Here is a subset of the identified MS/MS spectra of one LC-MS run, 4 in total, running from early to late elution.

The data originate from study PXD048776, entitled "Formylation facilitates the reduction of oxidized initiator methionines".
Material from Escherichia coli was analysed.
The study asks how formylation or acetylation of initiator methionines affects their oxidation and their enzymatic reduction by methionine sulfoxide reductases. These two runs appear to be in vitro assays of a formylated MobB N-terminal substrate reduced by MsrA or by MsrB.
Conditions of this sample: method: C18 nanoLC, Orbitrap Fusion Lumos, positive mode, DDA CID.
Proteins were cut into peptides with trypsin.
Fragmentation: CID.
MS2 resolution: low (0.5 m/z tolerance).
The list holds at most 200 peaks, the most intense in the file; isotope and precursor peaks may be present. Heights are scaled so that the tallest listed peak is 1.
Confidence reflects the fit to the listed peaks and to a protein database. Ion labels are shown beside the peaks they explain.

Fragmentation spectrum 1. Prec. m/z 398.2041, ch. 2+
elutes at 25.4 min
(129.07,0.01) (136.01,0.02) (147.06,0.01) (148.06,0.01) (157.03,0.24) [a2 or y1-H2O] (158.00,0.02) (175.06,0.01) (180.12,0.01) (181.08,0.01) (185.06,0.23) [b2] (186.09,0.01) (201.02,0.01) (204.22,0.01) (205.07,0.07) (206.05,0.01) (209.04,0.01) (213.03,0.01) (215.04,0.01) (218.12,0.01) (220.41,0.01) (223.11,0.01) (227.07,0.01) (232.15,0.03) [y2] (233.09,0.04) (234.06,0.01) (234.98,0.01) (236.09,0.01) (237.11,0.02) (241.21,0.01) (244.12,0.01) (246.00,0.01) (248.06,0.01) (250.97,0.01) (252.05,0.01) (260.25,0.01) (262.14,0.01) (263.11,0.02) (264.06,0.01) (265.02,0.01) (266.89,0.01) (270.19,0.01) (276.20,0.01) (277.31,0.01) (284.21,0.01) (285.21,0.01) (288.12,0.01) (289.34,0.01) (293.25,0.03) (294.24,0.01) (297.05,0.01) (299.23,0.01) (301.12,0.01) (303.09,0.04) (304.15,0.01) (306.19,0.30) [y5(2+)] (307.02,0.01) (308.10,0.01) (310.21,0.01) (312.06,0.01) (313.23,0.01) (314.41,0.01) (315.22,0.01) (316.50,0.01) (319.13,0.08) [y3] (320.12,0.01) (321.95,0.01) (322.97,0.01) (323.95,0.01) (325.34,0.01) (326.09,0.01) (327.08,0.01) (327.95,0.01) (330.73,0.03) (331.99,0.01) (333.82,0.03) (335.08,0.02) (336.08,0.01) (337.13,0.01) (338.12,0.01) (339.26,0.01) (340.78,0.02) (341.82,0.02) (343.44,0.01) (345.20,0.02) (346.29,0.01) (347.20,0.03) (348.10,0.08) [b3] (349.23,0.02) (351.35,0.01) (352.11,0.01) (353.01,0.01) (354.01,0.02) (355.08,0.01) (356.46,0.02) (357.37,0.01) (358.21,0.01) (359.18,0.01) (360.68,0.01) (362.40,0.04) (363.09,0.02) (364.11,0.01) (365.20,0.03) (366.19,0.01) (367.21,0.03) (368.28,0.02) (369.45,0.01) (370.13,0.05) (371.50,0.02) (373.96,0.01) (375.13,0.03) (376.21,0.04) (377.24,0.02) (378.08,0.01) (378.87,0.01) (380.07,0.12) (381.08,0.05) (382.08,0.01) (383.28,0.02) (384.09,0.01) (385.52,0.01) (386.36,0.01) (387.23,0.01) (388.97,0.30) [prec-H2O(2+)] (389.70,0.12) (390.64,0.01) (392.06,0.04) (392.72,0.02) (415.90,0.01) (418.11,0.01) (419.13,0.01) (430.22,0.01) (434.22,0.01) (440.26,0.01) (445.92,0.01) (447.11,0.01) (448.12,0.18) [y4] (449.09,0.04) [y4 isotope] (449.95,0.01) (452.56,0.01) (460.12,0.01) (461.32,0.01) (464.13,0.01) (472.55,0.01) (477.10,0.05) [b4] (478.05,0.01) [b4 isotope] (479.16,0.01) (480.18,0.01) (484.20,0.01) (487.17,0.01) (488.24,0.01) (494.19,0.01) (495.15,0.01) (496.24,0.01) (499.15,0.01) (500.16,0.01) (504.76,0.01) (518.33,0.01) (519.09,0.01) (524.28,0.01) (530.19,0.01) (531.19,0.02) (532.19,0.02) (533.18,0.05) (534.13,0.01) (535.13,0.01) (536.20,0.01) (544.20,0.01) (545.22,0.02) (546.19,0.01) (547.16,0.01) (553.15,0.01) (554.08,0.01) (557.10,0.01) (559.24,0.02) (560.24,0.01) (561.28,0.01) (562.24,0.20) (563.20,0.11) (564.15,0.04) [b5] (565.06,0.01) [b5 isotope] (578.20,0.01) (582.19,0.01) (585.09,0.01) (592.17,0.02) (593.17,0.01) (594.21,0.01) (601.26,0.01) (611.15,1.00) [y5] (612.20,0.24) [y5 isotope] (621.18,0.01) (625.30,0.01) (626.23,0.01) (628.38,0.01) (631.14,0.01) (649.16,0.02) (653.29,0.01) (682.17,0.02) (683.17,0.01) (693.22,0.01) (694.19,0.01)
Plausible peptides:
* ALYESGR, 0.99
Molecular formula: C34H54N10O12 | Theoretical neutral mass: 794.3923 Da | Error: +1.7 ppm | Protein: D-erythrose-4-phosphate dehydrogenase (epd, P0A9B8)

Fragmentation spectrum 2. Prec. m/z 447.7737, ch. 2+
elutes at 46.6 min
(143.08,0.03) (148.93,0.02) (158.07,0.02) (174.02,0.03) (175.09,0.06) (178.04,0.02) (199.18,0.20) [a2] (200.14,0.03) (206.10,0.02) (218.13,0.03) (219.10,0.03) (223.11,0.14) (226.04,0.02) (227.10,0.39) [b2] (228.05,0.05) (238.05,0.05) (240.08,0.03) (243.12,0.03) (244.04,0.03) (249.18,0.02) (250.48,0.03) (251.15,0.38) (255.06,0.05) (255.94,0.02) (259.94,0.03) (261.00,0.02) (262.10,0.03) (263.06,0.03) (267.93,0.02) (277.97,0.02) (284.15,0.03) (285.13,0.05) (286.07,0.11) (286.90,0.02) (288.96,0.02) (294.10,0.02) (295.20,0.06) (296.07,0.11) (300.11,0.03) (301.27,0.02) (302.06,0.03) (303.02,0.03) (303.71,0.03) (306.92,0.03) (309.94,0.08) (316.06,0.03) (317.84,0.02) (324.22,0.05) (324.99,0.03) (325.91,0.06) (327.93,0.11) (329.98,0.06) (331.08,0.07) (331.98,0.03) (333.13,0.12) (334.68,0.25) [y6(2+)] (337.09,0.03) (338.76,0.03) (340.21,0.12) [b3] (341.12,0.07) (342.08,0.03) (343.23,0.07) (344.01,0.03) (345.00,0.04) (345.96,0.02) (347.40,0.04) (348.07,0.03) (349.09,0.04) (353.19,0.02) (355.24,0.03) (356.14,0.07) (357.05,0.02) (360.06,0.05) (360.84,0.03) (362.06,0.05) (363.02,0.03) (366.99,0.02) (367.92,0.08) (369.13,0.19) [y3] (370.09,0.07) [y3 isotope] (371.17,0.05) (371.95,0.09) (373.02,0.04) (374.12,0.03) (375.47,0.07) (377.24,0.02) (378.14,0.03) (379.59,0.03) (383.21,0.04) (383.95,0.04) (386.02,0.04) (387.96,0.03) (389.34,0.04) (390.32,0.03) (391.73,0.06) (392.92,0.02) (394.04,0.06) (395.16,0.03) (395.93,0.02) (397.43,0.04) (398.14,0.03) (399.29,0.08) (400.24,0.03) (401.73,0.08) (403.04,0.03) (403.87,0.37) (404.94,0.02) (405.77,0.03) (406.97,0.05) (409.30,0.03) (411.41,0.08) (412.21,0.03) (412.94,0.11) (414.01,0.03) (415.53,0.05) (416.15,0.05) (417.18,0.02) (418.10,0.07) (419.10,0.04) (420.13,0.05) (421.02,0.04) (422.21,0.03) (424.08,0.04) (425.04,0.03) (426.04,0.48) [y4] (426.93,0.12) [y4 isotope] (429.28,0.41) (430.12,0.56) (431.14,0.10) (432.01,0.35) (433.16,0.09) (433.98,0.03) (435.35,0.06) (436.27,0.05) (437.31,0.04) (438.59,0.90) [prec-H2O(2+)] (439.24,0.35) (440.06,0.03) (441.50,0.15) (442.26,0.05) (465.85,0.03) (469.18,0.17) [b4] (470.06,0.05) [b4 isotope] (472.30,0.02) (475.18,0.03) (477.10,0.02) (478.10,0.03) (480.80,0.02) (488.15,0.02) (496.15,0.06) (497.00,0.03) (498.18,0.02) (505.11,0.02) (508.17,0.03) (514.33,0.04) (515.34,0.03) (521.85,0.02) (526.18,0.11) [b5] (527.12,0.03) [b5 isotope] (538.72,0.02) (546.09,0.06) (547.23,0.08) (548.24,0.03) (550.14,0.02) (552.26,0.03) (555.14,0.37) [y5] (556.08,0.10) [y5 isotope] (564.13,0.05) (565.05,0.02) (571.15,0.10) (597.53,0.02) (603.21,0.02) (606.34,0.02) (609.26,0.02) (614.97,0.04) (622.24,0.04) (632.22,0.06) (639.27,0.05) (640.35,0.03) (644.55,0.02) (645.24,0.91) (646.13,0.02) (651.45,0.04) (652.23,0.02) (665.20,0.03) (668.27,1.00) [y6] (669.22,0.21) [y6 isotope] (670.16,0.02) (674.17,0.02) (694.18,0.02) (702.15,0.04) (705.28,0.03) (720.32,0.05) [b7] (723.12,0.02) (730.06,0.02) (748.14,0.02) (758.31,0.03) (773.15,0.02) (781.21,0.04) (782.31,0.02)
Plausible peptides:
* ILIEGPPR, 0.99
Molecular formula: C41H71N11O11 | Theoretical neutral mass: 893.5335 Da | Error: -0.7 ppm | Protein: 2-oxoadipate dioxygenase/decarboxylase (ydcJ, P76097)

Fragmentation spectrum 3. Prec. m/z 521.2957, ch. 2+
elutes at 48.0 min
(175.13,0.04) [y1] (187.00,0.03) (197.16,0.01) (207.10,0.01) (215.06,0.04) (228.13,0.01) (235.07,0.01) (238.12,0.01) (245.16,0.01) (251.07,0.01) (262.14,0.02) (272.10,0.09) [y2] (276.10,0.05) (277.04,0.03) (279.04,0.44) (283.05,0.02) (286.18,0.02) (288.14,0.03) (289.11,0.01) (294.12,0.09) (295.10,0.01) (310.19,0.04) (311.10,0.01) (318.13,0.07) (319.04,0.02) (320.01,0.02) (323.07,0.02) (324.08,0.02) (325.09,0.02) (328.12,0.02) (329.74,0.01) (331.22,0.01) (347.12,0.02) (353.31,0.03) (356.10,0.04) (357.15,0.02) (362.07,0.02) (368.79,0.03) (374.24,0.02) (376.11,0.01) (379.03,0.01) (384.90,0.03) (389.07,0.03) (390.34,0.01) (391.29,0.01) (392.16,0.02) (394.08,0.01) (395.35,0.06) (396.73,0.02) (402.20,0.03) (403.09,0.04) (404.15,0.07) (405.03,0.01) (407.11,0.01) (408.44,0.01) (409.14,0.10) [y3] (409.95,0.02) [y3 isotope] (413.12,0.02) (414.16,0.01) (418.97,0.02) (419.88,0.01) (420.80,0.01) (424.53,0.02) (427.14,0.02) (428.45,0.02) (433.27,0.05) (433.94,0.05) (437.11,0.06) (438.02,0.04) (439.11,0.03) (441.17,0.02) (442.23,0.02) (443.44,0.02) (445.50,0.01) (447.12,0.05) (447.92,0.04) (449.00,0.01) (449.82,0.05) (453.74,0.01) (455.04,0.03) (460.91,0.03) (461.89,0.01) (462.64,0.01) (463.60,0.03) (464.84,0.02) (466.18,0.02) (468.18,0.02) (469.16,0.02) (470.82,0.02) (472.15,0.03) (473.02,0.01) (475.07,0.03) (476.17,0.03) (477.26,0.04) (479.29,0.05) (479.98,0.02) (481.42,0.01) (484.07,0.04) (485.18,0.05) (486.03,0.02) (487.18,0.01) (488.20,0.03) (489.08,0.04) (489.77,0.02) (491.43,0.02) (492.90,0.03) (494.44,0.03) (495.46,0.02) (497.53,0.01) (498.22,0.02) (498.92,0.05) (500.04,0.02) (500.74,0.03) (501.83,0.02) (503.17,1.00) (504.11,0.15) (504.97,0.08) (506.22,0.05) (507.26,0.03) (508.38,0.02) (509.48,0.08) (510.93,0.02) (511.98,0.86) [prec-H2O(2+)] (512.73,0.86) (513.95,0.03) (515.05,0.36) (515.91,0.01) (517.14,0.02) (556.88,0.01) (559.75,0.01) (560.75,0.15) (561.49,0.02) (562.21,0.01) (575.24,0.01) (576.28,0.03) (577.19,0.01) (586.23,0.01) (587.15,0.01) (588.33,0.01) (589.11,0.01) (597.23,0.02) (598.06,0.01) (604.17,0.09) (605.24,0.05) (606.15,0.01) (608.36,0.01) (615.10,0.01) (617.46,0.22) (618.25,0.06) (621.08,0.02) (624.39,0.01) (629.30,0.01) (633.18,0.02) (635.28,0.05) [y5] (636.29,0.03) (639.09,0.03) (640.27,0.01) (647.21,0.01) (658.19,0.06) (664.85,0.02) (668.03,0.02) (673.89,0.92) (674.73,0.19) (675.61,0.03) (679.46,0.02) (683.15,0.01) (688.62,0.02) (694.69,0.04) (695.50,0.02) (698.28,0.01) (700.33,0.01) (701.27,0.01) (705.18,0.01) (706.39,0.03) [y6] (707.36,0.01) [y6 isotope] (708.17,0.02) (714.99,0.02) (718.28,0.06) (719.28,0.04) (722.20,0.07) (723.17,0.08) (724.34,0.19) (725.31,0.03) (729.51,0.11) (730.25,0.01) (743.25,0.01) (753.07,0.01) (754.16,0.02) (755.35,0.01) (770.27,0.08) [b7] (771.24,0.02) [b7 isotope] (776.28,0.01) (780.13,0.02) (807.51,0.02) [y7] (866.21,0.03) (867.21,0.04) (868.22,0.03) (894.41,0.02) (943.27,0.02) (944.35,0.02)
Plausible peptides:
* FSTALLHPR, 0.98
Molecular formula: C48H76N14O12 | Theoretical neutral mass: 1040.5767 Da | Error: +0.1 ppm | Protein: Lipid A biosynthesis lauroyltransferase (lpxL, P0ACV1)

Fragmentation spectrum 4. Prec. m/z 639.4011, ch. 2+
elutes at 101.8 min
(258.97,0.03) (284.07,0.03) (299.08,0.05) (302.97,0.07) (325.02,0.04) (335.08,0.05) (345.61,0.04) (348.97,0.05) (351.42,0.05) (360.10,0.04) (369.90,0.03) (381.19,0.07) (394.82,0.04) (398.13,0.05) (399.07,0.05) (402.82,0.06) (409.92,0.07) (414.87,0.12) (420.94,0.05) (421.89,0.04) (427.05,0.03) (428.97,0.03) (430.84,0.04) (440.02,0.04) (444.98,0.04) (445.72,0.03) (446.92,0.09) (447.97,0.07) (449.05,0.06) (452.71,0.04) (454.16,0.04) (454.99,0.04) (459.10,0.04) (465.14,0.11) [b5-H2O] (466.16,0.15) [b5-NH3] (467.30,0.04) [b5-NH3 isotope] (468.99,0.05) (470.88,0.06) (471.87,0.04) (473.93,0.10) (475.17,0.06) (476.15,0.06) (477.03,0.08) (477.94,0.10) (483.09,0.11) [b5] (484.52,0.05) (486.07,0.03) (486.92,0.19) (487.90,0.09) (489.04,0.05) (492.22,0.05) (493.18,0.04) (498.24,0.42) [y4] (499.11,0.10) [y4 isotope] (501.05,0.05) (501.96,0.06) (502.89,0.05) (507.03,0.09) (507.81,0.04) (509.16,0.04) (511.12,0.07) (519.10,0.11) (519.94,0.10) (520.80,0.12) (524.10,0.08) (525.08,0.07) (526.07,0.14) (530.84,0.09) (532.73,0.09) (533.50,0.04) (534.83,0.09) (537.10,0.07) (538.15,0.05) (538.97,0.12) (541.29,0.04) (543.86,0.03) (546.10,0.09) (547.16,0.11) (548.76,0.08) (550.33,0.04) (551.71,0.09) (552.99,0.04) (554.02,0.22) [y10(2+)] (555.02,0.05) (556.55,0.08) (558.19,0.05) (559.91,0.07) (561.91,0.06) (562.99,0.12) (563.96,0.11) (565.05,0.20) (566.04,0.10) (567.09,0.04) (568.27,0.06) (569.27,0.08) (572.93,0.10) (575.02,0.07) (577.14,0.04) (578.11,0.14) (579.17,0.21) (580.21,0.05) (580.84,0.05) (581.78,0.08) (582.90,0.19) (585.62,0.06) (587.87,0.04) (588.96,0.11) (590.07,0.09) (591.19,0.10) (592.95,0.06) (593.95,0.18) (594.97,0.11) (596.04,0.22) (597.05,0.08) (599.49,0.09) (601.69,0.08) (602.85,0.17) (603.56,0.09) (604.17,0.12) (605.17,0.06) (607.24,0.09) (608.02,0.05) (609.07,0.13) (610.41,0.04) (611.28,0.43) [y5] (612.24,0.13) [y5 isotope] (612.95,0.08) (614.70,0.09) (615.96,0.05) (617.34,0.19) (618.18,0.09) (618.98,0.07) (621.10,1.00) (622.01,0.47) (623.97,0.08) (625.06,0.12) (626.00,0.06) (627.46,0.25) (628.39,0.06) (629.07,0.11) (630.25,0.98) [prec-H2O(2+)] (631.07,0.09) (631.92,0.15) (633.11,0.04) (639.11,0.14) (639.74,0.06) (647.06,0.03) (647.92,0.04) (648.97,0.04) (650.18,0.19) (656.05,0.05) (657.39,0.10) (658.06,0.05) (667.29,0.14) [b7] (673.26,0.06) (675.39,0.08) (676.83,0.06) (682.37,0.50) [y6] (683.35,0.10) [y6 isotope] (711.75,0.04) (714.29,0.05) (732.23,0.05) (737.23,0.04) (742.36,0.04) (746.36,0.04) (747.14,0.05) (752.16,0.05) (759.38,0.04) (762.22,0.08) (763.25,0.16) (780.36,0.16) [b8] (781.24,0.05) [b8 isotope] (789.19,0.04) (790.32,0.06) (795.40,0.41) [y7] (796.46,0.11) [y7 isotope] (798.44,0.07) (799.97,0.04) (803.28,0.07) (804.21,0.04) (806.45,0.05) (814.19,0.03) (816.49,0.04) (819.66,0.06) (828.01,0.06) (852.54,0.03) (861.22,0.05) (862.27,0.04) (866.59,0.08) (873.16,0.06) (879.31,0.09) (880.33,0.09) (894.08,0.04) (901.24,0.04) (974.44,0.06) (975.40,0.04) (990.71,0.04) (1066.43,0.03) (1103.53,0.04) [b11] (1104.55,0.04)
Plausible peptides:
* NGPTLLAIPLLR, 0.90
Molecular formula: C59H104N16O15 | Theoretical neutral mass: 1276.7867 Da | Error: +0.7 ppm | Protein: UPF0266 membrane protein YobD (yobD, Q8XCP5)